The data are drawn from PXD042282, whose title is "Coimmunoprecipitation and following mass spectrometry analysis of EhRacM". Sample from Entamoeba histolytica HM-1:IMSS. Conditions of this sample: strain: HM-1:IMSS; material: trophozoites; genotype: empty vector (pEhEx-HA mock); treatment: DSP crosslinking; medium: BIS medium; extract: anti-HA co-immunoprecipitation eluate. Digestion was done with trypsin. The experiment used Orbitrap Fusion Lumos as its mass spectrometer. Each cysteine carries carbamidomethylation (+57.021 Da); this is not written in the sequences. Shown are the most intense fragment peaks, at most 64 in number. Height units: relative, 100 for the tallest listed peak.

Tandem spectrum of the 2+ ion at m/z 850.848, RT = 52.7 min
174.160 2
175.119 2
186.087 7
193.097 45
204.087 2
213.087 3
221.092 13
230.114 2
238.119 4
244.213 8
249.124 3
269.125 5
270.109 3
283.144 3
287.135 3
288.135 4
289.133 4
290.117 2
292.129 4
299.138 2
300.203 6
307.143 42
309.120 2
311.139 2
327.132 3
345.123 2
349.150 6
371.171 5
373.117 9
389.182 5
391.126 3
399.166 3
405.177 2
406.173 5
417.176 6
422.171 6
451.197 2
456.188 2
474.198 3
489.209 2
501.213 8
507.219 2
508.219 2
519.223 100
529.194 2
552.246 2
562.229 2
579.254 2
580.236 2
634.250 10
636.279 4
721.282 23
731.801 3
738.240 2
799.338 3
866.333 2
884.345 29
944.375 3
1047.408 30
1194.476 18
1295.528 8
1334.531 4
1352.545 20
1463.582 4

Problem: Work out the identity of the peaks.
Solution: 307.143 y2; 422.171 y3; 519.223 y4; 634.250 y5; 721.282 y6; 884.345 y7; 1047.408 y8; 1194.476 y9; 1295.528 y10; 1352.545 y11; 221.092 b2; 349.150 b3; 406.173 b4; 507.219 b5; 289.133 y2-H2O; 290.117 y2-NH3; 501.213 y4-H2O; 866.333 y7-H2O; 1334.531 y11-H2O; 1463.582 y12-NH3; 731.801 y12-H2O 2+; 489.209 b5-H2O; 636.279 b6-H2O; 799.338 b7-H2O; 193.097 a2; 186.087 internal-QG; 213.087 internal-DP; 249.124 internal-TF; 269.125 internal-QGT-H2O; 283.144 internal-FY-CO; 287.135 internal-QGT; 292.129 internal-YQ; 299.138 internal-YY-CO; 311.139 internal-FY; 327.132 internal-YY; 373.117 internal-PDC; 474.198 internal-FYY; 529.194 internal-YYSD

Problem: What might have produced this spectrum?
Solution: GYQGTFYYSDPDCK
Reliability: near certain, 99%

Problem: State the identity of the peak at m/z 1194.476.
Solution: The ion y9 accounts for m/z 1194.476: the last 9 residues (FYYSDPDCK), charge 1+.